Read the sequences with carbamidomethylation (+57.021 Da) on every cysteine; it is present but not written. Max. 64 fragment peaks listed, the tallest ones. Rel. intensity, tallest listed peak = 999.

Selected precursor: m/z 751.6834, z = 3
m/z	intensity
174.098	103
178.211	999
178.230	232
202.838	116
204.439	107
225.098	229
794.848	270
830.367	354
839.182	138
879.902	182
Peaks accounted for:
| m/z | ion |
|---|---|
| 225.10 | b2+ +SH |
| 794.85 | b14++ |
| 830.37 | b15++ +A |
| 879.90 | b16++ +V |
Best hit: SHNASLHPTPEQCEAVSK[GG]F
Probability correct: 60%
Competing matches: anything else (40%)

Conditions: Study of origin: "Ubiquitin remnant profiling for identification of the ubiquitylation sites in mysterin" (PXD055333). Organism(s): Homo sapiens. The digestion used trypsin. The measurements used Orbitrap Fusion Lumos as the mass spectrometer and HCD for fragmentation.